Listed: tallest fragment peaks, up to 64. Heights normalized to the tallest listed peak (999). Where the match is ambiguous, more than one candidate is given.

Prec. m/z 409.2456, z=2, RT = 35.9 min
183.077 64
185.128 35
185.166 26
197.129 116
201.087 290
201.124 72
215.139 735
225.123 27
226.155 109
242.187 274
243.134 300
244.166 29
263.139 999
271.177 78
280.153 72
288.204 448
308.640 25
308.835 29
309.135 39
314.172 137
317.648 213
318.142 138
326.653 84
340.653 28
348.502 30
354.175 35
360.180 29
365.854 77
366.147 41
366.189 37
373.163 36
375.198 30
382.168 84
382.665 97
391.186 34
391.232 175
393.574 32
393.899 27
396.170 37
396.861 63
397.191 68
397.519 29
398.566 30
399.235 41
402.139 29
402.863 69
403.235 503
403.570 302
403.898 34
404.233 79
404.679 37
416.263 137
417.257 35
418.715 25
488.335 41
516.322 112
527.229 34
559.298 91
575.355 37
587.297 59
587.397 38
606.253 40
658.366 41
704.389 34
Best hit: IEALKPF 95%
Mods: none
Molecular formula: C40H64N8O10
Calculated mass: 816.4745 Da
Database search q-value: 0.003
Order not fixed by the main ion series: P6-F7
Interpreted peaks: 215.139: a2; 225.123: b2-H2O; 243.134: b2; 263.139: y2; 314.172: b3; 391.232: y3; 575.355: y5; 704.389: y6

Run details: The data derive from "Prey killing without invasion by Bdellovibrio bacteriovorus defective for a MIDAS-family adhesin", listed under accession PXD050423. Conditions of this sample: organism: Escherichia coli prey with Bdellovibrio bacteriovorus predator; strain: B. bacteriovorus HD100 Δbd0875 on E. coli S17-1; material: empty bdelloplasts enriched by Percoll gradient; genotype: predator deletion of bd0875 (MIDAS adhesin). Digestion of the proteins employed trypsin. Recorded with HCD fragmentation (instrument: Q Exactive).